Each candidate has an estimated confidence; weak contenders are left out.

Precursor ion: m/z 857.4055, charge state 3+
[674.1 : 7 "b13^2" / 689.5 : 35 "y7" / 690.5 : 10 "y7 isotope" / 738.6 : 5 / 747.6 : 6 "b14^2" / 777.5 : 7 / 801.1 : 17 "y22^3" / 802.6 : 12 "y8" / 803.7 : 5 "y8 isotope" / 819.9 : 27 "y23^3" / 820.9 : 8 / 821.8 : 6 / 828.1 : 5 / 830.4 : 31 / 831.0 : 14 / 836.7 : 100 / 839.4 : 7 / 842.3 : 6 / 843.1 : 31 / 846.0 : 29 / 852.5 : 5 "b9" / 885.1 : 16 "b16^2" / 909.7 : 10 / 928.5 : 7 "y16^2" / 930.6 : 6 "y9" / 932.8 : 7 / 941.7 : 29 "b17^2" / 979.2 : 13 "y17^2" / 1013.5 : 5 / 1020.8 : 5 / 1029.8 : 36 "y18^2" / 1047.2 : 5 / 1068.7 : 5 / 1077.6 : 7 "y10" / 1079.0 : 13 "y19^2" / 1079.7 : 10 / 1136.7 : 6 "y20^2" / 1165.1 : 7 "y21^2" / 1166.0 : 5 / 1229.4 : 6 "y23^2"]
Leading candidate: IGAGDVTTDQQHTM(ox)FQLPFGAAAR, carrying a sodium ion in place of a proton (+21.982 Da) at an undetermined site
Conf.: 90%
Protein: Porin family protein (DW011_12395, A0A0P0FET4)
Location: 92-115
Observed mass: 2569.195 Da

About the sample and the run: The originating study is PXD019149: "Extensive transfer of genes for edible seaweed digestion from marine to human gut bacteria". The sample was taken from Bacteroides thetaiotaomicron. Peptides were generated by digestion with trypsin. Fragmentation was carried out by CID, with LTQ Orbitrap Classic as the instrument. Low-resolution MS/MS; allow 0.5 m/z on fragment masses.